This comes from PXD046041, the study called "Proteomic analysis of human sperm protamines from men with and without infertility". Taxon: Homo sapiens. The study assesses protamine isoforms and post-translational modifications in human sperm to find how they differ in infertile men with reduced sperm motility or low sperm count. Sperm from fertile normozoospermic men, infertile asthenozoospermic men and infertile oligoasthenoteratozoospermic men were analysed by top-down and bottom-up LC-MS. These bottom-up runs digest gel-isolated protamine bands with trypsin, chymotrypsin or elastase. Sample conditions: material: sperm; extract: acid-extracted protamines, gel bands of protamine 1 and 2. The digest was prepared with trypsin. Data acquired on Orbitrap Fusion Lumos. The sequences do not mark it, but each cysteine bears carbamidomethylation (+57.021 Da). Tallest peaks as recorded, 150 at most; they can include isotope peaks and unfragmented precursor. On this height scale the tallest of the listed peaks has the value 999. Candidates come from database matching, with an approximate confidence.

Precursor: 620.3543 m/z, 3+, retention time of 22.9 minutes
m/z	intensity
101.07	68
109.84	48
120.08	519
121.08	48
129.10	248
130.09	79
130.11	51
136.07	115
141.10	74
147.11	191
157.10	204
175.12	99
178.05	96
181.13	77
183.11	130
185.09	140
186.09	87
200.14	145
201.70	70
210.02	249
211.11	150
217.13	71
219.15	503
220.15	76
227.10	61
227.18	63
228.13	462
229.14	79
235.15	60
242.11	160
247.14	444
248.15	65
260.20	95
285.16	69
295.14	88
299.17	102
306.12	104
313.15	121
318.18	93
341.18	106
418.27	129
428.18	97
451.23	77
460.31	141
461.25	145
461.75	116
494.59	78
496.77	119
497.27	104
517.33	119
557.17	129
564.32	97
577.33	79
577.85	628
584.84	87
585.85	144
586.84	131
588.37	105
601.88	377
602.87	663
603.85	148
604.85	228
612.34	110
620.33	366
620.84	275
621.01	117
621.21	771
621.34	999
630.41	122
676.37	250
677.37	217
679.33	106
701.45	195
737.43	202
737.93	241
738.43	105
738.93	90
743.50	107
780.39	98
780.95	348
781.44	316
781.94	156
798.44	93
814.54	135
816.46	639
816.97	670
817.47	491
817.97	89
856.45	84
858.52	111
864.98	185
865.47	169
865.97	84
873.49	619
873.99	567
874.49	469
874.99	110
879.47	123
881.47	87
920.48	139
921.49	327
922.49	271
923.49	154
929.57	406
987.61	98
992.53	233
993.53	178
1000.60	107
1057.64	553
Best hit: INASTDSLAKDLIVSALK
P(correct): 99%
Explained intensity: 33%
Bond coverage: 11 of 17
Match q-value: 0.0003
Species: Homo sapiens
Neutral mass: 1858.041 Da
Order not fixed by the main ion series: T5-K10, S15-A16
Explained peaks:
- 816.97: y16++ M+1
- 816.46: y16++
- 873.49: y17++
- 873.99: y17++ M+1
- 817.47: y16++ M+2
- 874.49: y17++ M+2
- 228.13: b2
- 780.95: y15++
- 129.10: y1-H2O
- 737.93: y14++ M+1
- 737.43: y14++
- 147.11: y1
- 864.98: y17-NH3++
- 865.47: y17-NH3++ M+1
- 211.11: b2-NH3
- 200.14: a2
- 418.27: y4
- 630.41: y6
- 517.33: y5
- 858.52: y8
- 874.99: y17++ M+3
- 743.50: y7
- 738.43: y14++ M+2
- 299.17: b3
- 260.20: y2
- 738.93: y14++ M+3
- 817.97: y16++ M+3
- 865.97: y17-NH3++ M+2
- 130.09: y1-NH3
- 229.14: b2 M+1
- 130.11: y1-H2O M+1